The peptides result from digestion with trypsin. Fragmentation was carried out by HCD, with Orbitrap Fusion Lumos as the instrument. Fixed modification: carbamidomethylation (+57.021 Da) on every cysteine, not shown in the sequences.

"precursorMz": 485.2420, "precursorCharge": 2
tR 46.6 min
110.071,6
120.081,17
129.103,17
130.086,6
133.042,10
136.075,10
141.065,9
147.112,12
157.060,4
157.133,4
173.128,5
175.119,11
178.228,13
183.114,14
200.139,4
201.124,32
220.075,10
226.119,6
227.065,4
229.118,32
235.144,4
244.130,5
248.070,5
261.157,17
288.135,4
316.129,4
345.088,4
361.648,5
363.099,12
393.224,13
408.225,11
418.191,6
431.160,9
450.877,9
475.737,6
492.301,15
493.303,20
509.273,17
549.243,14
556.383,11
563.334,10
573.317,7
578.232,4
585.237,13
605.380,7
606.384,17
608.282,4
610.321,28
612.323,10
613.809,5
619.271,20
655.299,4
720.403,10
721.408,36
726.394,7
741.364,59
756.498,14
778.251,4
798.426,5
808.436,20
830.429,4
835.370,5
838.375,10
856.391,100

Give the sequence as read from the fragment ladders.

In neutral form, the 2+ precursor at m/z 485.2420 has a mass of 968.469 Da.

We read the y series from the C-terminus, starting from water plus a proton (19.018):
y1 147.112: +128.094 = K
y2 261.157: +114.045 = N
y3 408.225: +147.068 = F
y4 509.273: +101.048 = T
y5 610.321: +101.048 = T
y6 741.364: +131.043 = M
y7 856.391: +115.027 = D
From the final y ion to the whole peptide (MH+): 113.09 = L/I

With a calculated mass of 968.464 Da, IDMTTFNK is the matched peptide. The steps do not tell L from I, so the letters chosen there are not shown by the ladders.

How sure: 99%
Labelled peaks: 120.081 immonium F; 129.103 y1-H2O; 130.086 y1-NH3; 147.112 y1; 201.124 a2; 229.118 b2; 244.130 y2-NH3; 261.157 y2; 408.225 y3; 509.273 y4; 610.321 y5; 741.364 y6; 838.375 y7-H2O; 856.391 y7
Another precursor seems to contribute: CSDIVFAR (2+, m/z 484.24): 175.119 y1; 248.070 b2; 363.099 b3; 393.224 y3; 605.380 y5; 720.403 y6